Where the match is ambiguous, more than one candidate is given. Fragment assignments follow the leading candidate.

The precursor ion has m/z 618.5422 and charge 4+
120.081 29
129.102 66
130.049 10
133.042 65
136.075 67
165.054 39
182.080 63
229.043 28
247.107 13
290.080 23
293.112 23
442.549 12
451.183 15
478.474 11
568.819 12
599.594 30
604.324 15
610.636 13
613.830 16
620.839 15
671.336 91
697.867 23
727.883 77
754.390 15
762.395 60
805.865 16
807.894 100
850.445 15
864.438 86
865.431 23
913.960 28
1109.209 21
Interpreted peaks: 129.102 b2++; 133.042 immonium C(cam); 136.075 immonium Y; 182.080 y1+; 290.080 internal-C(+57.02)E; 293.112 y2-H2O+; 613.830 b11++; 671.336 b12++; 727.883 b13++; 807.894 b14++; 864.438 b15++; 913.960 b16++
First choice: KKSPSEARQDVDLC(+57.02)LVSSC(+57.02)EY
How sure: strong
Chemical formula: C102H167N29O38S2; Precursor mass error: -2.9 ppm; Bond coverage: 8 of 20; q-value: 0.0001; Organism: Homo sapiens; Order not fixed by the main ion series: S3-V11, S17-E20

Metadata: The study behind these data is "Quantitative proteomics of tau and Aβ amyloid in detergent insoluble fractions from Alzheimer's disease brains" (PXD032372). Sample organism: Homo sapiens. Sample conditions: material: frontal cortex; clinical group: Alzheimer's disease. The enzyme used for digestion was Lys-N. Data were collected with HCD fragmentation on Orbitrap Eclipse.